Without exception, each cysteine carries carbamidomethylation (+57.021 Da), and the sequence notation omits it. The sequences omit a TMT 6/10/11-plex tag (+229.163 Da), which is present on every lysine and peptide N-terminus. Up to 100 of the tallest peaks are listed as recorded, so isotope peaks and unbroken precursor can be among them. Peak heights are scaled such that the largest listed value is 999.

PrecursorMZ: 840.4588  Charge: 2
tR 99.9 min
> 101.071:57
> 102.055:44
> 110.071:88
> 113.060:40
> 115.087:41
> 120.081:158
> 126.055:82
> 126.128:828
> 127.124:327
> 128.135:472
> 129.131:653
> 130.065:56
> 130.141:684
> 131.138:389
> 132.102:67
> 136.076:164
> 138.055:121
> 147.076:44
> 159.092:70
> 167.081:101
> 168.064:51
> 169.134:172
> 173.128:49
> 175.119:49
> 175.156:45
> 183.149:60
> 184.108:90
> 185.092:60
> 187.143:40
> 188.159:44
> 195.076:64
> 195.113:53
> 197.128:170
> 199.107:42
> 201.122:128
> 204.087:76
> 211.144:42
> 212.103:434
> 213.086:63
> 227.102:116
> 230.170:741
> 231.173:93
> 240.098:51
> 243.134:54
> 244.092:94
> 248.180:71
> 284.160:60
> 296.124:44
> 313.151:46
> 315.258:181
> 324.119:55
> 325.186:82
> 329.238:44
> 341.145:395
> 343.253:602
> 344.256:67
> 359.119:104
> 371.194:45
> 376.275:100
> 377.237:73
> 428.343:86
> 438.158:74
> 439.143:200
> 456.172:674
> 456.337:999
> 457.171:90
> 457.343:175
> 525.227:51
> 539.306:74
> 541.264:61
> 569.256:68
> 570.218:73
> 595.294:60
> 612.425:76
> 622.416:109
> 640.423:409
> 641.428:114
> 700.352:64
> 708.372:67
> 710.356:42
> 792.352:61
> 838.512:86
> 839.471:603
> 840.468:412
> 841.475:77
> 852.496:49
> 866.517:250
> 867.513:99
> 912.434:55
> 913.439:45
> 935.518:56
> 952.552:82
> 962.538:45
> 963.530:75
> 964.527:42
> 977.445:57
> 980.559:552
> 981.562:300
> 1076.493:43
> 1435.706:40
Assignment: IIPSPENPNEDIL
Est. probability: 99%
Error: +3.0 ppm | Explained intensity: 62% | Backbone bonds with an ion: 6 of 12 | Precursor neutral mass: 1678.903 Da
Peak assignments:
102.055: imm(E)
126.128: tag reporter
127.124: tag reporter
128.135: tag reporter
129.131: tag reporter
130.141: tag reporter
131.138: tag reporter
132.102: y1
230.170: tag ion
231.173: tag ion M+1
315.258: a1
341.145: internal PEN
343.253: b1
344.256: b1 M+1
359.119: internal NED
428.343: a2
456.172: internal PNED
456.337: b2
457.171: internal PNED M+1
457.343: b2 M+1
525.227: internal PSPEN
569.256: internal PNEDI
612.425: a4
622.416: b4-H2O
640.423: b4
641.428: b4 M+1
700.352: y6
866.517: b6
867.513: b6 M+1
963.530: b7-NH3
964.527: b7-NH3 M+1
980.559: b7
981.562: b7 M+1

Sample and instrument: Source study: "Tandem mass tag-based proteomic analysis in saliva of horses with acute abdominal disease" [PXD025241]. Organism of origin: Equus caballus. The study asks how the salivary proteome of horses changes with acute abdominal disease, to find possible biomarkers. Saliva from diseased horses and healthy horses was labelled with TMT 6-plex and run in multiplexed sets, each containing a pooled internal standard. Proteolysis was carried out with trypsin. Spectrometer: Q Exactive Plus.